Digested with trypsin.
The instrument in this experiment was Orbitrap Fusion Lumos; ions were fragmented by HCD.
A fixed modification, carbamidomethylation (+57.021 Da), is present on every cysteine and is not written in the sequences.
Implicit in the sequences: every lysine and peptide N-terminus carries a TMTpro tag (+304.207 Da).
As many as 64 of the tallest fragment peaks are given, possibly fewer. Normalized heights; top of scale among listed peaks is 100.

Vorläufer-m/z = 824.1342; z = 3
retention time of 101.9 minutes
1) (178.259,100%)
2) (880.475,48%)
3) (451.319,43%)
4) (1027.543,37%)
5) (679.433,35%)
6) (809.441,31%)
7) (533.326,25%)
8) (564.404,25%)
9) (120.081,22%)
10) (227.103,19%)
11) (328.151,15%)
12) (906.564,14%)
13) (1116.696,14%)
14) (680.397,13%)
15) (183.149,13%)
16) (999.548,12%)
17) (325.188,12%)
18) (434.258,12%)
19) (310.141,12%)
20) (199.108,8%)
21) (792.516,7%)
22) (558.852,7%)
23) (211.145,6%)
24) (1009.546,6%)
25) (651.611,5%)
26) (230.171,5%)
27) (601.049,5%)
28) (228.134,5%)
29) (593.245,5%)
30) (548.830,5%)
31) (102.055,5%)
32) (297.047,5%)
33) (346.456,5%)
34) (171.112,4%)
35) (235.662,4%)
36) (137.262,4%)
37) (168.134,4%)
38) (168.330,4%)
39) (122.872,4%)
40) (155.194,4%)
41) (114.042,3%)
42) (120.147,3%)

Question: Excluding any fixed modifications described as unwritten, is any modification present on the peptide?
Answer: The answer is no.

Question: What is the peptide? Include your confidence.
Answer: EVFEAFPETPINIDIK, almost certain

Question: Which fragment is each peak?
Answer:
451.32: y1
564.40: y2
679.43: y3
792.52: y4
906.56: y5
1116.70: y7
558.85: y7 2+
434.26: b1
533.33: b2
680.40: b3
809.44: b4
880.48: b5
1027.54: b6
999.55: a6
171.11: internal TP-CO
183.15: internal PI-CO
199.11: internal TP
211.15: internal PI
227.10: internal PE
228.13: internal IN
310.14: internal PET-H2O
325.19: internal PIN
328.15: internal PET
102.06: immonium E
120.08: immonium F

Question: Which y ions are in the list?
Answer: y1, y2, y3, y4, y5 and y7.

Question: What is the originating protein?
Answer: Lysophospholipase D GDPD1 (Gdpd1, Q9CRY7), residues 138 to 153.

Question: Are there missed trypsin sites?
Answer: No, none.